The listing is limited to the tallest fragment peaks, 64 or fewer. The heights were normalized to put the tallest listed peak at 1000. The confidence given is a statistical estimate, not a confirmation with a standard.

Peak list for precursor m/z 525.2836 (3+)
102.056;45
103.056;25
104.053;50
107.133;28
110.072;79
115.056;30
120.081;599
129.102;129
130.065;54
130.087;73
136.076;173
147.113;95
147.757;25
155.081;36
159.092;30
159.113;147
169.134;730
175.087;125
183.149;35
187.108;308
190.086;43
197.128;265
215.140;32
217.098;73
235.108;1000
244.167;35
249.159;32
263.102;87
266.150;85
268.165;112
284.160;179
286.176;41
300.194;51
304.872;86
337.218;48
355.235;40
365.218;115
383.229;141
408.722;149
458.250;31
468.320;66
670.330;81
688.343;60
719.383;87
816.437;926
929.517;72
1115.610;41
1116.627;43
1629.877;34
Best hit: DFPVSVLPGFRPDK
Confidence in the match: 90%
Other candidates: none in contention
Modifications: none; Elemental formula: C74H112N18O20; Monoisotopic mass: 1572.8300 Da; Error: -0.7 ppm; Matched intensity: 79%; Source protein: Uronate isomerase (uxaC, O34808); Protein's organism: Bacillus subtilis; Neutral mass: 1572.829 Da
Annotation: a2 at 235.108, y7 at 816.437, int. PV-CO at 169.134, F immonium at 120.081, int. VS at 187.108, int. PV at 197.128, int. PVS at 284.160, y7++ at 408.722, int. VS-CO at 159.113, int. PVSV at 383.229, y1-H2O at 129.102, int. LPG at 268.165, y1 at 147.113, b2 at 263.102, y6 at 719.383, int. PVS-H2O at 266.150, int. PGFRPD at 670.330, y1-NH3 at 130.087, y8 at 929.517, int. VSV at 286.176, y10 at 1115.610, int. PG at 155.081, int. PGFR at 458.250

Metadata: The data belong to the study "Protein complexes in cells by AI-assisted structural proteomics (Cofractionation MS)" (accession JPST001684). The sample was taken from Bacillus subtilis subsp. subtilis str. 168. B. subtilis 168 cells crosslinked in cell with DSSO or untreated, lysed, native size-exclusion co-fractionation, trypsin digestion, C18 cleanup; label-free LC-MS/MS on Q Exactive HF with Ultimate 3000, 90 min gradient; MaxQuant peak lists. Sample conditions: strain: 168. Proteolysis was carried out with trypsin.